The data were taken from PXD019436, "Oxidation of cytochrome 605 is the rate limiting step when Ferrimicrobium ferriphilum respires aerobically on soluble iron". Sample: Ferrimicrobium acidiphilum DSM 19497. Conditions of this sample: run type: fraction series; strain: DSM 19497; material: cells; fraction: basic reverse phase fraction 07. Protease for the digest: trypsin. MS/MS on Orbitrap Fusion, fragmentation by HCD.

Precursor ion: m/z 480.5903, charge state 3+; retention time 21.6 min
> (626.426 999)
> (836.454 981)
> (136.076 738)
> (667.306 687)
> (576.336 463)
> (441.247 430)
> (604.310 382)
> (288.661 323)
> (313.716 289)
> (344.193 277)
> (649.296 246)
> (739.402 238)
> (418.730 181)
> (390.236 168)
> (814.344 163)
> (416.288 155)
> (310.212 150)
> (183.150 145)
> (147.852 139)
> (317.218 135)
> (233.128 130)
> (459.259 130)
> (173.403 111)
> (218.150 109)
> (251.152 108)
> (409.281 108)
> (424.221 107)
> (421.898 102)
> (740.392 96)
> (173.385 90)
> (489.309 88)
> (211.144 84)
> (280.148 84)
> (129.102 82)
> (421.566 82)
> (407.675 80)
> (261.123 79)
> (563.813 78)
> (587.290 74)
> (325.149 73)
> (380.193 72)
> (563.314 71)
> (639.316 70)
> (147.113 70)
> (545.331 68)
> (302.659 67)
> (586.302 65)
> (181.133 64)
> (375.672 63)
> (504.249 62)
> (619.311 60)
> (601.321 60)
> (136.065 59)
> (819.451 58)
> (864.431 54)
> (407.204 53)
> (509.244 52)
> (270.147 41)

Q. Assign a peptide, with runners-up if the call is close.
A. LHEETGM(ox)PIVVAK
P(correct): 0.99

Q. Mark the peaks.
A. y6 (626.426), b6 (667.306), y6^2 (313.716), b6-H2O (649.296), b7 (814.344), y4 (416.288), int PIV (310.212), y3 (317.218), precursor-CH4SO^3 (459.259), y2 (218.150), b2 (251.152), int PIVV (409.281), y1-H2O (129.102), b7^2 (407.675), b6-H2O^2 (325.149), b3 (380.193), a6 (639.316), y1 (147.113), y11-H2O^2 (586.302)

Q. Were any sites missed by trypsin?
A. No.